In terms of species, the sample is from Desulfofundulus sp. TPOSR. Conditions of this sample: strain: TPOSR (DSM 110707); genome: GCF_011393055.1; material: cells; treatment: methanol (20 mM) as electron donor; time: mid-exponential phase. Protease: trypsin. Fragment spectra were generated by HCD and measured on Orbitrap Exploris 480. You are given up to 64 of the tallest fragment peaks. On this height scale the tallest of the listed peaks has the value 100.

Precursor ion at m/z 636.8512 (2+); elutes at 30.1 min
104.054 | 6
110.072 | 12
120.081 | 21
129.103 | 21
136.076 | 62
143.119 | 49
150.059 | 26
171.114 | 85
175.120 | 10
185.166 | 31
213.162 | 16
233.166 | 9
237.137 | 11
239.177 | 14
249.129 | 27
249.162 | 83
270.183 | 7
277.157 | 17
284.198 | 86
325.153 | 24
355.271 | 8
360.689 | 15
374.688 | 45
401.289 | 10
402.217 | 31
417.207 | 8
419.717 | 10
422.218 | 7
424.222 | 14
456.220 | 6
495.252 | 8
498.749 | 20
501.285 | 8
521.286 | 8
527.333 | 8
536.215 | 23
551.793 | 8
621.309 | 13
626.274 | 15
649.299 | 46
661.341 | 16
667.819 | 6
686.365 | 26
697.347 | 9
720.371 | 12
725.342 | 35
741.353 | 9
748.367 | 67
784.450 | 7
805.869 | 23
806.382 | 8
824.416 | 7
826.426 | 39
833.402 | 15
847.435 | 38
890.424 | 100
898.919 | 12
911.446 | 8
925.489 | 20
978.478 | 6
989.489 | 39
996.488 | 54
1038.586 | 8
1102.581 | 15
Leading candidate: AVLVGM[+15.9949]GGAVHVF (0.90)
Modifications: oxidation on M6 | Formula: C58H93N15O15S | Calculated monoisotopic mass: 1271.6696 Da | Matched intensity: 39% | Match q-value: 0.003 | Order taken from the database: A1-V2, G7-A9, H11-F13
Identified fragments: 890.424 -> y9, 284.198 -> b3, 171.114 -> b2, 143.119 -> a2, 989.489 -> y10, 826.426 -> y9-CH4SO, 402.217 -> y3, 686.365 -> y7, 120.081 -> immonium F, 925.489 -> y10-CH4SO, 1102.581 -> y11, 833.402 -> y8, 110.072 -> immonium H, 551.793 -> y11^2+, 501.285 -> y4, 1038.586 -> y11-CH4SO, 417.207 -> y8^2+, 495.252 -> y10^2+, 270.183 -> internal LVG, 104.054 -> immonium M